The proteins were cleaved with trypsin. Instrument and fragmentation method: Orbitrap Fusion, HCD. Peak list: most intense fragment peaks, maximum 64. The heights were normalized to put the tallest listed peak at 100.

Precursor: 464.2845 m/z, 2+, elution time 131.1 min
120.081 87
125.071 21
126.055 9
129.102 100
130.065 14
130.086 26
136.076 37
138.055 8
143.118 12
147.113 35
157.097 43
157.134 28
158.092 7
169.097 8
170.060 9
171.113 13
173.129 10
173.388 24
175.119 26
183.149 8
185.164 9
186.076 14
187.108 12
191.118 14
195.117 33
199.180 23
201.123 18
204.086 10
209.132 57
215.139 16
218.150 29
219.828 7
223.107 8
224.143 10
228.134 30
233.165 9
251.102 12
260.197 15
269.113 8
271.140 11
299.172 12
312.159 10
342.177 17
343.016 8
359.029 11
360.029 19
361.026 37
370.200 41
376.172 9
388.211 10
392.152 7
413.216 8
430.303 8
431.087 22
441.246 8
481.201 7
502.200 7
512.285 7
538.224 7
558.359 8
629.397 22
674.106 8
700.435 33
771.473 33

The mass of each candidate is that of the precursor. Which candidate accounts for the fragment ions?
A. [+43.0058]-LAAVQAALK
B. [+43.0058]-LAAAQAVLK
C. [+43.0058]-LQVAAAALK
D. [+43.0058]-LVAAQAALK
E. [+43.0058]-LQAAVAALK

B, [+43.0058]-LAAAQAVLK. Looking at matched b and y ions, we get 8 for A, 10 for B, 4 for C, 4 for D and 4 for E.

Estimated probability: 90%
Marked peaks:
y1 147.113
y2 260.197
y4 430.303
y5 558.359
y6 629.397
y7 700.435
y8 771.473
b1 157.097
b2 228.134
b3 299.172
y1-NH3 130.086
a1 129.102
int AAQ 271.140
int AAAQ 342.177